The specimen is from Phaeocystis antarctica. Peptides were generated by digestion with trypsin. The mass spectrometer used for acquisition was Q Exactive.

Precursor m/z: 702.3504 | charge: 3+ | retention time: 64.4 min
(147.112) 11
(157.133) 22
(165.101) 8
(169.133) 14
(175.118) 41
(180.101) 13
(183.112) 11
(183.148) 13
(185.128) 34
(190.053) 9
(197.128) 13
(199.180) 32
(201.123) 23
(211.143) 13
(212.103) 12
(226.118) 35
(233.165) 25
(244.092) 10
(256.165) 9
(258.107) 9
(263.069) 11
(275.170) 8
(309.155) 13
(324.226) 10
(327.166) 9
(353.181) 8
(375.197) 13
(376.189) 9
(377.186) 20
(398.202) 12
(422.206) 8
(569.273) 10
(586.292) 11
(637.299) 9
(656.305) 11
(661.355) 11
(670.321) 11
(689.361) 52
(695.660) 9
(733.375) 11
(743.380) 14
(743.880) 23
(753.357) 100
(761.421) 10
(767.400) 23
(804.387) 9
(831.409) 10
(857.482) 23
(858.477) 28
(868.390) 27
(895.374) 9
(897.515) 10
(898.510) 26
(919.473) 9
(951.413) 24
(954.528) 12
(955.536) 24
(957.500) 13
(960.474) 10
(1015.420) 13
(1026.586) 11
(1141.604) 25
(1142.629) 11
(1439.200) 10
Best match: IAANPQTAPLLM(+15.99)DPSFM(+15.99)QK - confident
PTMs: oxidation on M12 and oxidation on M17
Mass error: -1.9 ppm
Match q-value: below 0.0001
Protein match: STI1 domain-containing protein (PANT1444_LOCUS3404, A0A7S0E4X2)
Protein's organism: Phaeocystis antarctica
Neutral mass: 2104.029 Da
Peak assignments:
147.112 → y1
157.133 → a2
185.128 → b2
256.165 → b3
275.170 → y2
309.155 → int. PQT-H2O
324.226 → int. PLL
327.166 → int. PQT
353.181 → b4-NH3
377.186 → y6++
398.202 → int. PQTA
422.206 → y3
569.273 → y4
586.292 → int. PLLM(+15.99)D
656.305 → y5
689.361 → y6-CH4SO
753.357 → y6
767.400 → b8
804.387 → y7-CH4SO
868.390 → y7
1015.420 → y8